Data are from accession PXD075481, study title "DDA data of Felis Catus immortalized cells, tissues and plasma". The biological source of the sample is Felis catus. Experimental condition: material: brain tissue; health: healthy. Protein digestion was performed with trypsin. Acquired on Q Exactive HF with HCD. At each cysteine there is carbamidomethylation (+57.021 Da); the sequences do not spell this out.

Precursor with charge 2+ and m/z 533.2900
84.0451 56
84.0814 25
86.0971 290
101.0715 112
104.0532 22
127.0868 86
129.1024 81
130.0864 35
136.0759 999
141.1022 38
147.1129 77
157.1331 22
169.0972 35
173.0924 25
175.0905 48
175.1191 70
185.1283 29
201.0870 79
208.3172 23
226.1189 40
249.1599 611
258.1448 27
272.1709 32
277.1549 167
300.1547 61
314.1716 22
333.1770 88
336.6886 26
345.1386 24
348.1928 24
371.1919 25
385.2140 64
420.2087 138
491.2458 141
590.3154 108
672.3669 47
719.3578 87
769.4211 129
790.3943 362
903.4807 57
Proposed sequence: APQPPSVVDR
Certainty: high
Competing matches: none close
Molecular formula: C46H76N14O15; Theoretical neutral mass: 1064.5615 Da; Mass error: +3.7 ppm; Share of listed intensity explained: 13%; Bond coverage: 4 of 9; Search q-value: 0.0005; Protein match: Synaptopodin (SYNPO, A0ABI7YHV3); Species: Felis catus; Precursor neutral mass: 1064.565 Da; Order not shown by the fragments: A1-P2, P5-D9
Matched peaks: 84.0451: immonium Q-NH3; 101.0715: immonium Q; 141.1022: a2; 169.0972: b2; 175.1191: y1; 336.6886: y6++; 385.2140: y7++; 672.3669: y6; 769.4211: y7